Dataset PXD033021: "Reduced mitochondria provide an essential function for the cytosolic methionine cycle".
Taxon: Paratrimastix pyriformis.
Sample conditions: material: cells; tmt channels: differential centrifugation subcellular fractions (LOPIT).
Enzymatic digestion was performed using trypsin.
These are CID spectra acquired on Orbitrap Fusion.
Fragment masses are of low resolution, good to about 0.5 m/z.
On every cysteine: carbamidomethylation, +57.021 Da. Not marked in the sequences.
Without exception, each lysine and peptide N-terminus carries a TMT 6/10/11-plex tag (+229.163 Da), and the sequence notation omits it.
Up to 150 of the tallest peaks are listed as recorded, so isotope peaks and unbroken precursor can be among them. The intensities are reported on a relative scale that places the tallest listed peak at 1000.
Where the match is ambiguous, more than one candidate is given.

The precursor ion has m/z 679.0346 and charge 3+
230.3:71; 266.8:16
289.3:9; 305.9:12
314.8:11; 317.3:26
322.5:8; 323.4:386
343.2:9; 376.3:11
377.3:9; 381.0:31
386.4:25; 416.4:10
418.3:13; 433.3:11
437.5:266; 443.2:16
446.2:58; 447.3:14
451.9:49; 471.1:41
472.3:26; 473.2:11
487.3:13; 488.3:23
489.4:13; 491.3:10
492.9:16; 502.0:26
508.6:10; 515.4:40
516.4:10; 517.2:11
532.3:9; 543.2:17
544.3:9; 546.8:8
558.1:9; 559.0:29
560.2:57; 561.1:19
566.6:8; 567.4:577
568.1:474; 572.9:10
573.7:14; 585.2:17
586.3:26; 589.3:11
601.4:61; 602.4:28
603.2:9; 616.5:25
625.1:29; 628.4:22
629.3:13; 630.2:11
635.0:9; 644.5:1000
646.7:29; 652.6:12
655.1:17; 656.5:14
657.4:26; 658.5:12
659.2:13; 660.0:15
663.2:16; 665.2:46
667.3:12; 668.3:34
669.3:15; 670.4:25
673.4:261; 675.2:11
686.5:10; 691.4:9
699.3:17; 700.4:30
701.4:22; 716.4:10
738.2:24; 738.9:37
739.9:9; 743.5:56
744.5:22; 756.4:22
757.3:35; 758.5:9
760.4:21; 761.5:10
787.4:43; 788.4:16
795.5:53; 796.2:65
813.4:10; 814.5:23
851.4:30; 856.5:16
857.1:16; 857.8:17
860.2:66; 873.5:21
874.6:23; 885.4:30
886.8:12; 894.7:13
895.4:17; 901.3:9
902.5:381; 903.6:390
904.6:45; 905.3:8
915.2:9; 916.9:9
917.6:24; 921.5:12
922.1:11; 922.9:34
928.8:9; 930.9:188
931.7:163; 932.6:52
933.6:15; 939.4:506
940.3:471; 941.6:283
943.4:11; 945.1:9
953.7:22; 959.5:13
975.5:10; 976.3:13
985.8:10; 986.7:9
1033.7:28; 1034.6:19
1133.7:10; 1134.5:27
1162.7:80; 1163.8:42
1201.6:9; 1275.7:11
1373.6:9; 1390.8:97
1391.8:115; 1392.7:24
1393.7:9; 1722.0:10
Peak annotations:
317.3: b1
323.4: y3 2+
381.0: y4 2+
437.5: y5 2+
446.2: b2
447.3: b2 iso1
451.9: b6 2+
502.0: y6 2+
515.4: y2-NH3
516.4: y2-NH3 iso1
560.2: b3
561.1: b3 iso1
567.4: y7 2+
625.1: y8 2+
628.4: y3-NH3
760.4: y4
761.5: y4 iso1
787.4: b5
788.4: b5 iso1
795.5: y11 2+
860.2: y12 2+
873.5: y5
885.4: b6-NH3
902.5: b6
930.9: b12 2+
1033.7: b7
1034.6: b7 iso1
1162.7: b8
1163.8: b8 iso1
1390.8: b10
Hits:
#1 SENLNDMELDLKR	99%
Chemical formula: C80[13C]8H149N21[15N]2O29S; Calculated monoisotopic mass: 2034.0821 Da; Backbone bonds with an ion: 10 of 12; Protein: Glycoprotein 25l (PAPYR_1553, A0ABQ8UWD0); Species: Paratrimastix pyriformis; Observed mass: 2034.082 Da